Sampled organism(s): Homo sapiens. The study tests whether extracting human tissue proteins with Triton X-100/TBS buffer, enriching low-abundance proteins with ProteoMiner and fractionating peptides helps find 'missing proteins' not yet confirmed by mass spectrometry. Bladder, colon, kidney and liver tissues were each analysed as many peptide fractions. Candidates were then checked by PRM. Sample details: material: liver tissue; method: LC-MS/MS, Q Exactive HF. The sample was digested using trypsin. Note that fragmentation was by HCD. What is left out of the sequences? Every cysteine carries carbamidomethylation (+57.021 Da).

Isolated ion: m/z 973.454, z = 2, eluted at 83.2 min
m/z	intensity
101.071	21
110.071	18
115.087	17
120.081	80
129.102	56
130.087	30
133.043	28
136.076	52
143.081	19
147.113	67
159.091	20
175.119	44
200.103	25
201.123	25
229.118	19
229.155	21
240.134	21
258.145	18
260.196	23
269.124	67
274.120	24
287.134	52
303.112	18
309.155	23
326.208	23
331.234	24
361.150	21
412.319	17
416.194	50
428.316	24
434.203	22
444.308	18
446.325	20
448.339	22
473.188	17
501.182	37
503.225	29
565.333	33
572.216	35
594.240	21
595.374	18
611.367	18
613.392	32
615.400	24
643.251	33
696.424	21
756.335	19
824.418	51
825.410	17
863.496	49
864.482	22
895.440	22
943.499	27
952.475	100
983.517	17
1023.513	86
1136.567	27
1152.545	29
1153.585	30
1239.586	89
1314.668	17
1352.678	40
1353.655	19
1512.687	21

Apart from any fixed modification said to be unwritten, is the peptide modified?
The answer is yes: carbamylation on the N-terminus.

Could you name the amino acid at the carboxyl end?
Lysine, written K.

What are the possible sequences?
(carb)-VGSFCLSEAGAGSDSFALK 0.99

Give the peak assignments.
{"115.09": "a1", "120.08": "immonium F", "129.10": "y1-H2O", "130.09": "y1-NH3", "133.04": "immonium C(cam)", "143.08": "b1", "147.11": "y1", "200.10": "b2", "201.12": "int(LS)", "260.20": "y2", "269.12": "b3-H2O", "274.12": "int(CL)", "287.13": "b3", "331.23": "y3", "416.19": "b4-H2O", "434.20": "b4", "565.33": "y5", "594.24": "b5", "824.42": "y8", "895.44": "y9", "952.48": "y10", "1023.51": "y11", "1152.55": "y12", "1239.59": "y13", "1352.68": "y14", "1512.69": "y15"}

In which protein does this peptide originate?
Short/branched chain specific acyl-CoA dehydrogenase, mitochondrial (ACADSB, P45954), residues 171 to 189.

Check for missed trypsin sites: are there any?
No missed sites.

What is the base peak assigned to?
The peak at m/z 952.475 comes from y10, that is, the last 10 residues (GAGSDSFALK), charge 1+.

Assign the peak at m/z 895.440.
The ion y9 gives the peak at m/z 895.440; it corresponds to the last 9 residues (AGSDSFALK), charge 1+.